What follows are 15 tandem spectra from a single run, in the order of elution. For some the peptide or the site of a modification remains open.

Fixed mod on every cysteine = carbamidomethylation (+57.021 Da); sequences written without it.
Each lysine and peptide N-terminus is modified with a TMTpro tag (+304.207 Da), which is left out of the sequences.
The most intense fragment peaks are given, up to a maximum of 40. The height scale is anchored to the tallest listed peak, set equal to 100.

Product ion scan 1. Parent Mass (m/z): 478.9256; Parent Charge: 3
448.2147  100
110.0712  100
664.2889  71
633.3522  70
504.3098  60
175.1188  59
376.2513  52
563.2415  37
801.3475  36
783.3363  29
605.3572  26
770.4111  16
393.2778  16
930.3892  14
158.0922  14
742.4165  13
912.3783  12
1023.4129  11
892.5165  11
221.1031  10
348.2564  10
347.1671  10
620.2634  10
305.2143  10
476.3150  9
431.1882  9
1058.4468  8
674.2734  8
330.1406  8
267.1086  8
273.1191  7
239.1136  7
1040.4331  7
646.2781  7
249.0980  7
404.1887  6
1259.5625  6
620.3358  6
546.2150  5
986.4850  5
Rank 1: NTASHTTATAR (40%)
Peaks accounted for:
448.2147  100 ?
110.0712  100 imm(H)
664.2889  71 ?
633.3522  70 ?
504.3098  60 ?
175.1188  59 y1
376.2513  52 ?
563.2415  37 ?
801.3475  36 ?
783.3363  29 ?
605.3572  26 ?
770.4111  16 ?
393.2778  16 ?
930.3892  14 ?
158.0922  14 y1-NH3
742.4165  13 ?
912.3783  12 ?
1023.4129  11 ?
892.5165  11 ?
221.1031  10 ?
348.2564  10 ?
347.1671  10 ?
620.2634  10 ?
305.2143  10 tag ion
476.3150  9 ?
431.1882  9 ?
1058.4468  8 ?
674.2734  8 ?
330.1406  8 ?
267.1086  8 ?
273.1191  7 ?
239.1136  7 ?
1040.4331  7 ?
646.2781  7 ?
249.0980  7 ?
404.1887  6 ?
1259.5625  6 ?
620.3358  6 y6
546.2150  5 ?
986.4850  5 ?
Probable co-eluting peptide: AQEHTDTGDR/3 at m/z 478.57, with 347.17 y3 | 448.21 y4 | 504.31 b2 | 563.24 y5 | 633.35 b3 | 664.29 y6 | 770.41 b4 | 801.35 y7 | 930.39 y8 | 986.49 b6 | 1058.45 y9

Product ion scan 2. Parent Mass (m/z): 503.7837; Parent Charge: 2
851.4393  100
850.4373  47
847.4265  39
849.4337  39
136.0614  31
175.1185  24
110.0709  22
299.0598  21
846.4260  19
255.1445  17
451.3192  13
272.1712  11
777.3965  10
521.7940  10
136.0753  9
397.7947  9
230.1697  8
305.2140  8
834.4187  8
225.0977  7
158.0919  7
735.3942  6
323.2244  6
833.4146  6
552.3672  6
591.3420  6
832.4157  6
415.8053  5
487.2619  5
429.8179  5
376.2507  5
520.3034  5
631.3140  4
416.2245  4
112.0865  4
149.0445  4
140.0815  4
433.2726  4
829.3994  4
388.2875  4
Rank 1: AGSSQPR (65%)
Peaks accounted for:
851.4393  100 ?
850.4373  47 ?
847.4265  39 ?
849.4337  39 ?
136.0614  31 ?
175.1185  24 y1
110.0709  22 ?
299.0598  21 ?
846.4260  19 ?
255.1445  17 y2-NH3
451.3192  13 ?
272.1712  11 y2
777.3965  10 ?
521.7940  10 ?
136.0753  9 ?
397.7947  9 ?
230.1697  8 ?
305.2140  8 tag ion
834.4187  8 ?
225.0977  7 ?
158.0919  7 y1-NH3
735.3942  6 b5
323.2244  6 ?
833.4146  6 ?
552.3672  6 ?
591.3420  6 ?
832.4157  6 ?
415.8053  5 ?
487.2619  5 y4
429.8179  5 ?
376.2507  5 b1
520.3034  5 b3
631.3140  4 y6
416.2245  4 ?
112.0865  4 imm(R-NH3)
149.0445  4 ?
140.0815  4 ?
433.2726  4 b2
829.3994  4 ?
388.2875  4 ?

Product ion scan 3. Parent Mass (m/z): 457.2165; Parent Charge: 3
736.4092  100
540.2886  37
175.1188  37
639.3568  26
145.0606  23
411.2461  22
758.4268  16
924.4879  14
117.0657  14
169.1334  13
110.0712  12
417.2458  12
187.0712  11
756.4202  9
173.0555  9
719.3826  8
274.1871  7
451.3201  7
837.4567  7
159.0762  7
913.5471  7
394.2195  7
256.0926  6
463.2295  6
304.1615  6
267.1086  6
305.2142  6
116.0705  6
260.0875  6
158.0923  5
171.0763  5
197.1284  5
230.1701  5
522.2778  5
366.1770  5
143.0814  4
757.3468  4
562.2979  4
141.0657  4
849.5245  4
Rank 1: unknown

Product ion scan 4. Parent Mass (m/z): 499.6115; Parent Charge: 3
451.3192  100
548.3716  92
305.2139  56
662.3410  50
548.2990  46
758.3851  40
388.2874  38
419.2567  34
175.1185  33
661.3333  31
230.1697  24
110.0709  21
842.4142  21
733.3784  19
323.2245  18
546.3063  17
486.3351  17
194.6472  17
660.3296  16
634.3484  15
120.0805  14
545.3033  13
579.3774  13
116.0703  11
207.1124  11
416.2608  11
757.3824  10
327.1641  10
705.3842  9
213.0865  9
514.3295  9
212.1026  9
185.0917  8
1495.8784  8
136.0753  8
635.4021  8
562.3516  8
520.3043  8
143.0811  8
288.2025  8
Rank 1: NENAESPK (98%)
Error: -0.1 ppm; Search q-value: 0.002; Organism: Mus musculus
Peaks accounted for:
451.3192  100 y1
548.3716  92 y2
305.2139  56 tag ion
662.3410  50 b3
548.2990  46 b2
758.3851  40 ?
388.2874  38 ?
419.2567  34 b1
175.1185  33 ?
661.3333  31 ?
230.1697  24 ?
110.0709  21 ?
842.4142  21 ?
733.3784  19 b4
323.2245  18 ?
546.3063  17 ?
486.3351  17 ?
194.6472  17 ?
660.3296  16 ?
634.3484  15 a3
120.0805  14 ?
545.3033  13 ?
579.3774  13 ?
116.0703  11 ?
207.1124  11 ?
416.2608  11 ?
757.3824  10 ?
327.1641  10 ?
705.3842  9 a4
213.0865  9 ?
514.3295  9 ?
212.1026  9 ?
185.0917  8 SP internal
1495.8784  8 ?
136.0753  8 ?
635.4021  8 y3
562.3516  8 ?
520.3043  8 a2
143.0811  8 ?
288.2025  8 ?

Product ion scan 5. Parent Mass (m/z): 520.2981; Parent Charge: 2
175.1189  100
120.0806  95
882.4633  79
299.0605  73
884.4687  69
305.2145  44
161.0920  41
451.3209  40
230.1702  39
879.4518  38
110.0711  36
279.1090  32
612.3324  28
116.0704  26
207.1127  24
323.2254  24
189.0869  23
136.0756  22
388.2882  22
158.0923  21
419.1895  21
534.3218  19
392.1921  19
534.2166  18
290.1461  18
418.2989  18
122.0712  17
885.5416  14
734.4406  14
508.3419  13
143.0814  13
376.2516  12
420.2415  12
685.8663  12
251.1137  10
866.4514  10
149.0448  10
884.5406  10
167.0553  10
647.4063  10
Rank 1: AASLSMR (70%)
Peaks accounted for:
175.1189  100 y1
120.0806  95 ?
882.4633  79 ?
299.0605  73 ?
884.4687  69 ?
305.2145  44 tag ion
161.0920  41 ?
451.3209  40 ?
230.1702  39 ?
879.4518  38 ?
110.0711  36 ?
279.1090  32 ?
612.3324  28 ?
116.0704  26 ?
207.1127  24 ?
323.2254  24 ?
189.0869  23 ?
136.0756  22 ?
388.2882  22 ?
158.0923  21 y1-NH3
419.1895  21 ?
534.3218  19 b3
392.1921  19 ?
534.2166  18 ?
290.1461  18 ?
418.2989  18 ?
122.0712  17 ?
885.5416  14 ?
734.4406  14 b5
508.3419  13 ?
143.0814  13 ?
376.2516  12 b1
420.2415  12 ?
685.8663  12 ?
251.1137  10 ?
866.4514  10 ?
149.0448  10 ?
884.5406  10 ?
167.0553  10 ?
647.4063  10 b4

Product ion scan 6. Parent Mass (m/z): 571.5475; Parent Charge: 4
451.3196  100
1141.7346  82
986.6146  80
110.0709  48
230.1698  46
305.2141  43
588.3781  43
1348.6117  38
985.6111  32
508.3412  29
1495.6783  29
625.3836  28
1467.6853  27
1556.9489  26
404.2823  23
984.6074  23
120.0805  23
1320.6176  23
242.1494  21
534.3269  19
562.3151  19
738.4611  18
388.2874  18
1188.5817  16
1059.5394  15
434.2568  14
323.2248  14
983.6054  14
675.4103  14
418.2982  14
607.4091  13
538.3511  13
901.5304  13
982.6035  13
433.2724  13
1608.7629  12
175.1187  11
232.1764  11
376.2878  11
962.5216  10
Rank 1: no reliable match

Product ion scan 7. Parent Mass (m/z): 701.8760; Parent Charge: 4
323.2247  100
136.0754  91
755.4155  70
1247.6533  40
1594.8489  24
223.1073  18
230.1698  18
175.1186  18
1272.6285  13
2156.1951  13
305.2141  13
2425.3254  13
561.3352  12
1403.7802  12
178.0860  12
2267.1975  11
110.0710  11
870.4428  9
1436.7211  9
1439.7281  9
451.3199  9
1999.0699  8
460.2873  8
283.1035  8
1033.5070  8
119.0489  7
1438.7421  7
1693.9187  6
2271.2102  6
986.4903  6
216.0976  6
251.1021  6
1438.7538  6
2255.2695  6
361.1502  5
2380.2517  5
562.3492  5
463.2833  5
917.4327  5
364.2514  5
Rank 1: unassigned

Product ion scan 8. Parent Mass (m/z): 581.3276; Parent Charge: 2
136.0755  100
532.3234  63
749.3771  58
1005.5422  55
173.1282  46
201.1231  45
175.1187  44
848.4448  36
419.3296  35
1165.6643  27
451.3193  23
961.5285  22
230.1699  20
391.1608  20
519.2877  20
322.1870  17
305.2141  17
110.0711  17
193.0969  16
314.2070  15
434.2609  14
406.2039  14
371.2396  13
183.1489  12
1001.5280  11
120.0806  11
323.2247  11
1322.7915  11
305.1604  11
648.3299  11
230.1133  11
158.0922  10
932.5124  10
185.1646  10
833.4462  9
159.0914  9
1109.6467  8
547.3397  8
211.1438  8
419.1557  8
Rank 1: no peptide assigned

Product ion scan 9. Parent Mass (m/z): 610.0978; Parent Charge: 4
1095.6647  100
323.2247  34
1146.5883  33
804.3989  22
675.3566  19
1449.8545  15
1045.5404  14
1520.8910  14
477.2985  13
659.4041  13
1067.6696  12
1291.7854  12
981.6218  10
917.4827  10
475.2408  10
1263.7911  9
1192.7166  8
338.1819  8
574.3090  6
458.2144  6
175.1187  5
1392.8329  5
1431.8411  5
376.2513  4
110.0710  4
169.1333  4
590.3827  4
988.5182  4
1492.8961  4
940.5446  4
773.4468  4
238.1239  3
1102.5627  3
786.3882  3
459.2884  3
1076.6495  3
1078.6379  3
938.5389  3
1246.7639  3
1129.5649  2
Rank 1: not identified

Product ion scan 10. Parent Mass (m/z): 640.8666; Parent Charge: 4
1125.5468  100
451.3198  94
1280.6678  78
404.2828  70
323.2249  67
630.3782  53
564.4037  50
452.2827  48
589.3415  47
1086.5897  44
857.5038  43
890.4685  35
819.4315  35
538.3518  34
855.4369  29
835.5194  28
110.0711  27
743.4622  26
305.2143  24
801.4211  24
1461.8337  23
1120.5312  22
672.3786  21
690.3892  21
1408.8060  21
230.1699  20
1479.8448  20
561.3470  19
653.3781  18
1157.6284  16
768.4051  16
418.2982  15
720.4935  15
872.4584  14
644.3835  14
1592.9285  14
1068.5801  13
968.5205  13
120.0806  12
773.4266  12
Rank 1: no peptide assigned

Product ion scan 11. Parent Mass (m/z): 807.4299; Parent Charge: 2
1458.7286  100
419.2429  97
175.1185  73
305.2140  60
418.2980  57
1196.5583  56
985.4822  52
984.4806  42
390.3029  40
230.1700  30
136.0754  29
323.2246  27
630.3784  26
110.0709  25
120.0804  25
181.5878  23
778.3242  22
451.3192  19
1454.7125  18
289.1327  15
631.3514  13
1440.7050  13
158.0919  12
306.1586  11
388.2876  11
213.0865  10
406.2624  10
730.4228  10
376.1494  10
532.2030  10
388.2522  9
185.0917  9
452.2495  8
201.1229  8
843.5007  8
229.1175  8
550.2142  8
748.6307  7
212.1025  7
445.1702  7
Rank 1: LPDYSSIDIMR (85%)
Error: -0.2 ppm; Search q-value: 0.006; Organism: Mus musculus
Peaks accounted for:
1458.7286  100 ?
419.2429  97 y3
175.1185  73 y1
305.2140  60 tag ion
418.2980  57 b1
1196.5583  56 y10
985.4822  52 y8 isotope
984.4806  42 y8
390.3029  40 a1
230.1700  30 ?
136.0754  29 imm(Y)
323.2246  27 ?
630.3784  26 b3
110.0709  25 ?
120.0804  25 ?
181.5878  23 ?
778.3242  22 ?
451.3192  19 ?
1454.7125  18 ?
289.1327  15 y2-NH3
631.3514  13 ?
1440.7050  13 ?
158.0919  12 y1-NH3
306.1586  11 y2
388.2876  11 ?
213.0865  10 PD internal
406.2624  10 ?
730.4228  10 ?
376.1494  10 PDY internal
532.2030  10 ?
388.2522  9 ?
185.0917  9 PD-CO internal
452.2495  8 ?
201.1229  8 SI internal
843.5007  8 ?
229.1175  8 ID internal
550.2142  8 PDYSS internal
748.6307  7 ?
212.1025  7 ?
445.1702  7 ?

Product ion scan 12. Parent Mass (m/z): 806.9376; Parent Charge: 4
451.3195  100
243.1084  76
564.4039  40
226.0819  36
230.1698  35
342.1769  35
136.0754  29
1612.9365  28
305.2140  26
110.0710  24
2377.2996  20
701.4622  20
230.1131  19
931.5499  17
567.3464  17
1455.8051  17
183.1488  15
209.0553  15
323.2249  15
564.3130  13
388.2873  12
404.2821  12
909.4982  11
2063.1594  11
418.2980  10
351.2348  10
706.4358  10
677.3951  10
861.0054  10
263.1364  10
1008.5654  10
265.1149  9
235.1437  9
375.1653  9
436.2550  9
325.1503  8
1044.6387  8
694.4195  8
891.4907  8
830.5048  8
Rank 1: no reliable match

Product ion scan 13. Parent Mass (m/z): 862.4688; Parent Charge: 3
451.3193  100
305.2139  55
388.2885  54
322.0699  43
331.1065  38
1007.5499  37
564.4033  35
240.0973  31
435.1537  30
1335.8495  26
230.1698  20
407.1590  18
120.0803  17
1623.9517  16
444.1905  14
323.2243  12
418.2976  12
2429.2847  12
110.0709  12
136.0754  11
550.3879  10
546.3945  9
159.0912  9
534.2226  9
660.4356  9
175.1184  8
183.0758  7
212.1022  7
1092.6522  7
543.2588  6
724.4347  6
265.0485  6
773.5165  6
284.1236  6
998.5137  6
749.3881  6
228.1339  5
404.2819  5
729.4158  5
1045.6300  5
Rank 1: no peptide assigned

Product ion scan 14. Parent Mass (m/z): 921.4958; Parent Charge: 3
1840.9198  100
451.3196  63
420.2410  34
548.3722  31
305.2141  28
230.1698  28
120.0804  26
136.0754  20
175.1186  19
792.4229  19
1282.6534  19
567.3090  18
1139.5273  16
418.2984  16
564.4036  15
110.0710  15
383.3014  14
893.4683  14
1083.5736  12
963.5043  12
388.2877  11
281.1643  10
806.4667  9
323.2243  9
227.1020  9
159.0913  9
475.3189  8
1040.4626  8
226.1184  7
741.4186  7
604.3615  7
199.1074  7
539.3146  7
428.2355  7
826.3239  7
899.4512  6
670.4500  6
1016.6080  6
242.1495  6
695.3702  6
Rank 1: unknown

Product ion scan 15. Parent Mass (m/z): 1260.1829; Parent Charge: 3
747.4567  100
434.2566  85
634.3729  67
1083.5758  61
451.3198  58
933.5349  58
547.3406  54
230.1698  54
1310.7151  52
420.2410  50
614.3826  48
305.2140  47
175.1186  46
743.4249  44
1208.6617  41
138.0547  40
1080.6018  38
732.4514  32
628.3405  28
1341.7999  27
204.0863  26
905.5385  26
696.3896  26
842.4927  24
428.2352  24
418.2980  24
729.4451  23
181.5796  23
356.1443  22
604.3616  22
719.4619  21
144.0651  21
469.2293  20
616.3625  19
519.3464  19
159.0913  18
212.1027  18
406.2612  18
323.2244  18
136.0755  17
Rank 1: not identified

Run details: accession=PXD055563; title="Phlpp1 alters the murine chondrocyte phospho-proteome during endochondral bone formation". Sample: Mus musculus. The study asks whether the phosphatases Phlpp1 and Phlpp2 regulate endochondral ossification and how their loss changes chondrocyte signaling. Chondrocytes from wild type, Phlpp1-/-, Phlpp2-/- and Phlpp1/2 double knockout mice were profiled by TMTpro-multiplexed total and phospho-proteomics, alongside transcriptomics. Recorded for this sample: material: chondrocytes; extract: total protein (unenriched); fraction: 06. Protein digestion was performed with trypsin. For these measurements the instrument was Orbitrap Fusion Lumos.